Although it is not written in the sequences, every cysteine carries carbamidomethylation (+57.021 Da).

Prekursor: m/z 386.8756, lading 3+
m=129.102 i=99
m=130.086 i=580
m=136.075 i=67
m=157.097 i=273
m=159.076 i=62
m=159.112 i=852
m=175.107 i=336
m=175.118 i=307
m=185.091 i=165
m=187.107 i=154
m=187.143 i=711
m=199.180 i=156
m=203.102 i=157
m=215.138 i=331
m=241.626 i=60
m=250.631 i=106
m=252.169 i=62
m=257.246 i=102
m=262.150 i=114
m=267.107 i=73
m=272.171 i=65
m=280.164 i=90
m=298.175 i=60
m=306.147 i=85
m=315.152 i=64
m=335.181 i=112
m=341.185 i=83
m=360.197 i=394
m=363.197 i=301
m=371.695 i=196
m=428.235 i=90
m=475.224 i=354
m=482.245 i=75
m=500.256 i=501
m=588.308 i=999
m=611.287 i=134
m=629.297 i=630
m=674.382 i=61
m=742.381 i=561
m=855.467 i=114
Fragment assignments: 175.118 = y1, 262.150 = y2, 363.197 = y3, 500.256 = y4, 250.631 = y4^2, 629.297 = y5, 315.152 = y5^2, 742.381 = y6, 371.695 = y6^2, 855.467 = y7, 428.235 = y7^2, 203.102 = b2, 482.245 = y4-18, 241.626 = y4-18^2, 611.287 = y5-18, 306.147 = y5-18^2, 185.091 = b2-18, 175.107 = a2, 187.143 = internal-TL-28, 215.138 = internal-TL, 267.107 = internal-EH
Best hit: TTTLIEHTSR, confident
Mods: none
Calculated mass: 1157.6041 Da
Matched intensity: 52%
Cleavages seen: 8 of 9
Order not fixed by the main ion series: none

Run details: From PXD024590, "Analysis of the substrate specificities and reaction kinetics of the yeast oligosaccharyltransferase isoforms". Taxonomy: Saccharomyces cerevisiae. The sample: strain: BY4742 derivative; material: purified oligosaccharyltransferase complex; genotype: OST3 complex only (ost6 deletion, OST3 overexpression, OST4-1D4 tag); extract: tryptic peptides, EndoH deglycosylated. Digestion of the proteins employed trypsin. MS instrument: Q Exactive | fragmentation: HCD.